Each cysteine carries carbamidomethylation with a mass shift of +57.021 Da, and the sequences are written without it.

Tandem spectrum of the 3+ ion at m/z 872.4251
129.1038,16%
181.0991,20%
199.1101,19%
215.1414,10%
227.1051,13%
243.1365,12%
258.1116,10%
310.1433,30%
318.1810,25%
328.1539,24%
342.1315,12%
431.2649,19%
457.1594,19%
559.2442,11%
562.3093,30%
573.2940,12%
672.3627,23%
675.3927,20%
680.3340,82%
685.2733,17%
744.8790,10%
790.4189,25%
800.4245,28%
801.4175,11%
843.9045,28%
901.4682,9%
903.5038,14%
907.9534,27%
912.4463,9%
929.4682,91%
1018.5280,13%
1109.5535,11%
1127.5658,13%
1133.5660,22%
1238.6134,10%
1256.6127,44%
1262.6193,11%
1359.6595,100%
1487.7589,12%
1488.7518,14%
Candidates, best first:
- KIESDVQEPTEPEDDLDIMLGNK	99%
Chemical formula: C110H179N27O44S
Calculated monoisotopic mass: 2614.2320 Da
Precursor error: +8.2 ppm
Organism: Homo sapiens
Stretches of unproven order: K1-D5, P9-T10, G21-K23
Fragment assignments: y1-H2O+ at 129.1038, internal PT-H2O at 181.0991, internal PT at 199.1101, internal IE-CO at 215.1414, internal EP at 227.1051, internal IE at 243.1365, internal QE at 258.1116, internal EPT-H2O at 310.1433, y3+ at 318.1810, internal EPT at 328.1539, internal PED at 342.1315, y4+ at 431.2649, internal PEDD at 457.1594, y5+ at 562.3093, b5+ at 573.2940, b6+ at 672.3627, y6+ at 675.3927, y12++ at 680.3340, internal PEDDLD at 685.2733, y7+ at 790.4189, b7+ at 800.4245, y15++ at 843.9045, a8+ at 901.4682, y8+ at 903.5038, b8-NH3+ at 912.4463, b8+ at 929.4682, y9+ at 1018.5280, b10-H2O+ at 1109.5535, b10+ at 1127.5658, y10+ at 1133.5660, b11-H2O+ at 1238.6134, b11+ at 1256.6127, y11+ at 1262.6193, y12+ at 1359.6595

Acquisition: Sampled organism(s): Homo sapiens. The spectra were recorded with HCD fragmentation.